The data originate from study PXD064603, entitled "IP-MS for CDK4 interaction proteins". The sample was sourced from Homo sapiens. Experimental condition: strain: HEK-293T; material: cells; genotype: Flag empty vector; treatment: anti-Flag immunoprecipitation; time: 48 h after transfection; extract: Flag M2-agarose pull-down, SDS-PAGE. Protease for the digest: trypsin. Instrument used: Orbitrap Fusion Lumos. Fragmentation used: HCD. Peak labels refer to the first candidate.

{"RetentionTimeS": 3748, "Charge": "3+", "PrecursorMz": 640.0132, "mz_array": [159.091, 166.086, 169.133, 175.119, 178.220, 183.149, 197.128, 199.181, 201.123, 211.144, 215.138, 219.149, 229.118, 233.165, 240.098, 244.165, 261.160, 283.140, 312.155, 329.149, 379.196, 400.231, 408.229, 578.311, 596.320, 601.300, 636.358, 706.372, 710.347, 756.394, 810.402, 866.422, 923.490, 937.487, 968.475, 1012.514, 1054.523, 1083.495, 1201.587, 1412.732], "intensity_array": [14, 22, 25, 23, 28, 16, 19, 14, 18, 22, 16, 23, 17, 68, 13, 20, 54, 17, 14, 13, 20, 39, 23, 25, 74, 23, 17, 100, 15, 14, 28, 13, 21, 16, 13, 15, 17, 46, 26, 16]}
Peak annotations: 169.133 int VP-CO; 175.119 y1; 183.149 int PL-CO; 197.128 int VP; 211.144 int PL; 233.165 a2; 261.160 b2; 400.231 y3; 408.229 b3; 601.300 y9++; 636.358 y5; 706.372 y11++; 810.402 y6; 923.490 y7; 1054.523 y8; 1201.587 y9
Interpretation: FLFVPLFMLC(pam)HVPQR (confidence 0.90)
PTMs: propionamide on C10; Calculated monoisotopic mass: 1917.0157 Da; Protein's organism: Homo sapiens; Neutral mass: 1917.018 Da